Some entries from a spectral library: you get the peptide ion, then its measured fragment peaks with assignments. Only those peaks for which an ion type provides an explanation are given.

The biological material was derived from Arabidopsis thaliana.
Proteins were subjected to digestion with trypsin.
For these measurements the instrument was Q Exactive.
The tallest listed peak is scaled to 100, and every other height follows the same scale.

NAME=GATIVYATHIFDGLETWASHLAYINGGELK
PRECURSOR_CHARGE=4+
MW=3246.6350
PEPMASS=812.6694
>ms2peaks
120.0820(89) [immonium F]  129.0660(26) [b2+]  129.1030(59) [y1-H2O+]  130.0870(28) [y1-NH3+]  136.0770(57) [immonium Y]  147.1140(42) [y1+]  159.0920(59) [immonium W]  185.1660(48) [int(IV-CO)]
187.1450(77) [int(TI-CO)]  212.1040(79) [b3-H2O+]  213.1610(47) [int(IV)]  215.1400(33) [int(TI)]  230.1150(88) [b3+]  260.1980(39) [y2+]  315.2030(15) [a4+]  325.1900(59) [b4-H2O+]
343.2000(35) [b4+]  503.2830(31) [y5+]  617.3250(40) [y6+]  730.4150(16) [y7+]  824.4180(15) [y22+++]  830.4280(39) [y15++]  893.4690(100) [y8+]  936.1410(16) [y25+++]
947.4680(15) [y9-NH3+]  964.5130(91) [y9+]  969.1570(44) [y26+++]  1077.6010(51) [y10+]  1111.0540(41) [y20++]  1111.5570(83) [y20++ iso1]  1214.6350(32) [y11+]  1301.6790(33) [y12+]
ID confidence: 99%

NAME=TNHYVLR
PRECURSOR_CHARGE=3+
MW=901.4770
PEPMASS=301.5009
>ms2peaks
136.0770(33) [immonium Y]  158.0930(25) [y1-NH3+]  175.1200(100) [y1+]  271.1770(15) [y2-NH3+]  288.2050(57) [y2+]  335.1510(7) [b3-H2O+]  344.2020(17) [y5++]  387.2730(38) [y3+]
392.7100(16) [y6-NH3++]  550.3380(68) [y4+]
ID confidence: 99%